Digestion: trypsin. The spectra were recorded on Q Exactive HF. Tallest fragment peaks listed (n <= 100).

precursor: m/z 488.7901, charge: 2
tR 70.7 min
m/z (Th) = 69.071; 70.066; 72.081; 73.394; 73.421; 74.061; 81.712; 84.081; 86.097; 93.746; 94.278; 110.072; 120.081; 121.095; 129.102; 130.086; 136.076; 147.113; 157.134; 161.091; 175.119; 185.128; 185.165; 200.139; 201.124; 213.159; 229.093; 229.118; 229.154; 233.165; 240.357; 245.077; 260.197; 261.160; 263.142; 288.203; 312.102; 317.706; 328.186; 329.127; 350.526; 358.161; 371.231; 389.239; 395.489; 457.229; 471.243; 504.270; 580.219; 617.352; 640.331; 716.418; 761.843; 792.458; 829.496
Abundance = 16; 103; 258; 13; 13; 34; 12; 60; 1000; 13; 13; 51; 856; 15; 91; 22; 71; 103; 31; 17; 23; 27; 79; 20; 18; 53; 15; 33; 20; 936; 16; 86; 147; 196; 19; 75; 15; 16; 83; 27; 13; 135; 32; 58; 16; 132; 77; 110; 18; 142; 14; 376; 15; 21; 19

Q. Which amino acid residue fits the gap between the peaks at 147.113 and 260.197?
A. Difference 113.084, in line with leucine or isoleucine (L/I) (residue mass 113.084).

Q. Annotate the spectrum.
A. [(147.113, "y1 +K"), (260.197, "y2 +L"), (389.239, "y3 +E"), (504.270, "y4 +D"), (617.352, "y5 +L"), (716.418, "y6 +V"), (829.496, "y7 +I"), (261.160, "b2 +FI"), (129.102, "y1-H2O"), (130.086, "y1-NH3"), (371.231, "y3-H2O"), (233.165, "a2"), (185.165, "int IV-CO"), (201.124, "int LD-CO"), (213.159, "int IV"), (229.118, "int LD"), (245.077, "int DE"), (328.186, "int VLD"), (358.161, "int LDE"), (457.229, "int VLDE"), (471.243, "int LDEL"), (72.081, "imm(V)"), (84.081, "imm(K-NH3)"), (86.097, "imm(L/I)"), (120.081, "imm(F)")]

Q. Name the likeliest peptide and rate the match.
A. FIVLDELK
P(correct): 0.99
Could also be: nothing close

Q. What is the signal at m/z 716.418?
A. For m/z 716.418, the assignment is y6: the last 6 residues (VLDELK), charge 1+.

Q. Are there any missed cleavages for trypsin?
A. No missed sites.